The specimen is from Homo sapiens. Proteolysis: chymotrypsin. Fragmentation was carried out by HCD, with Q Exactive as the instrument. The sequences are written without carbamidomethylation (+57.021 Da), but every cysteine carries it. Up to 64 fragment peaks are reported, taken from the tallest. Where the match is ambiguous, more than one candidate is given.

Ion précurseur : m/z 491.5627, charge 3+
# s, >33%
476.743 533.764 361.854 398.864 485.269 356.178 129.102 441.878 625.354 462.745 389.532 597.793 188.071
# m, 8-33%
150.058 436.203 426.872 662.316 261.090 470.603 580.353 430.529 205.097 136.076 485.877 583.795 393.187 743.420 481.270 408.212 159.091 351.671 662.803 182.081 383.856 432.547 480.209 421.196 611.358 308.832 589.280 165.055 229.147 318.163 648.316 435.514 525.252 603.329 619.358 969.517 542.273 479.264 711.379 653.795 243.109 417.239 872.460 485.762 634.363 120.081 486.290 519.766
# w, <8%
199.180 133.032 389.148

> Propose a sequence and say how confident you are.
RRMEELHNQEM - very high, 99%

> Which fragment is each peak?
y(1)	150.058
y(2)-H2O	261.090
b(5)(2+)	351.671
y(3)-H2O	389.148
b(6)(2+)	408.212
b(7)(2+)	476.743
b(8)-NH3(2+)	525.252
b(8)(2+)	533.764
b(9)-NH3(2+)	589.280
b(9)(2+)	597.793
b(10)-NH3(2+)	653.795
b(10)(2+)	662.316